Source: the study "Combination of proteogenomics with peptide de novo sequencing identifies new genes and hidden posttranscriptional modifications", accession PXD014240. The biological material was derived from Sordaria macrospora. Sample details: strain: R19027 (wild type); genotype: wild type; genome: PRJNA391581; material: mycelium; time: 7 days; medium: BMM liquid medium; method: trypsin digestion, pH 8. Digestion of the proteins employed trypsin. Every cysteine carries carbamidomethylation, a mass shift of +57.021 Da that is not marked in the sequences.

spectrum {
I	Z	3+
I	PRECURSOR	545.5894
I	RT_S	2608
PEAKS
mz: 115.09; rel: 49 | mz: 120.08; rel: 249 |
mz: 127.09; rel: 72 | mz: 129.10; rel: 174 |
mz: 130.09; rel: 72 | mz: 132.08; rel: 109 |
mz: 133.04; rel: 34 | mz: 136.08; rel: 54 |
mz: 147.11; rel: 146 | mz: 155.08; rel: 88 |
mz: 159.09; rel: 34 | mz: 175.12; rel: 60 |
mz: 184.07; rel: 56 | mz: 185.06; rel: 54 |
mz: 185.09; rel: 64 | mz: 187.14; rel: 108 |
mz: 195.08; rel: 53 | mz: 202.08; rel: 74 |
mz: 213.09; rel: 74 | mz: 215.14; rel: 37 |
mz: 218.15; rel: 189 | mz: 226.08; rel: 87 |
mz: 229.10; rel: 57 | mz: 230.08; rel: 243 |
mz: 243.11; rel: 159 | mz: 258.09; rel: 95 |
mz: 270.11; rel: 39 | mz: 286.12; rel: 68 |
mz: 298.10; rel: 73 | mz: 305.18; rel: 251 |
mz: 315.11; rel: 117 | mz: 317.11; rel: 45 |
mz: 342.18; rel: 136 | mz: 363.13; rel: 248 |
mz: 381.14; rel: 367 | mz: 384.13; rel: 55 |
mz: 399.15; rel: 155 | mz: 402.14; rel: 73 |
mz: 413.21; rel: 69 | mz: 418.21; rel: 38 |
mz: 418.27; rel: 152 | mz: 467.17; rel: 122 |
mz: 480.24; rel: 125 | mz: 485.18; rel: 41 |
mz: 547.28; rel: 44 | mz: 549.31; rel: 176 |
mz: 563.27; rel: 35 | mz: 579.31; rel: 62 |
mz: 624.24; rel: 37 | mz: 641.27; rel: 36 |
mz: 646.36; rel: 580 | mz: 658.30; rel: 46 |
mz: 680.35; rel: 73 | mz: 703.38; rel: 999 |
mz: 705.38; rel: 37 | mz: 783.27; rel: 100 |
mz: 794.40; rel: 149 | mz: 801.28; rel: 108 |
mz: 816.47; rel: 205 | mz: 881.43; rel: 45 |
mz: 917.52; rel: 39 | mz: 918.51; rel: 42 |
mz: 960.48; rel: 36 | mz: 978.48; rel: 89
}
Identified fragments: 703.38 is y7; 646.36 is y6; 305.18 is y3; 230.08 is b2; 816.47 is y8; 218.15 is y2; 549.31 is y5; 129.10 is y1-H2O; 418.27 is y4; 147.11 is y1; 315.11 is int(PCG); 187.14 is int(TI-CO); 801.28 is b8-H2O; 258.09 is int(PC); 155.08 is int(GP); 202.08 is a2; 402.14 is int(SPCG); 127.09 is int(GP-CO); 130.09 is y1-NH3; 286.12 is int(GPM); 185.09 is int(SP); 229.10 is int(PM); 317.11 is b3; 917.52 is y9; 215.14 is int(TI); 133.04 is immonium C(cam)
Putative peptide: NDSPCGSTIGPMLSAK (0.99)
Calculated mass: 1633.7440 Da | Share of listed intensity explained: 56% | Cleavages seen: 11 of 15 | Taxon: Sordaria macrospora | Residues whose order the peaks leave open: N1-D2, P4-S7
Likely co-fragmented peptide: NQVAMNPSNTVFDAK, 3+, precursor 545.93. Ions: 243.11 is b2; 342.18 is b3; 413.21 is b4; 480.24 is y4; 579.31 is y5; 658.30 is b6; 794.40 is y7; 881.43 is y8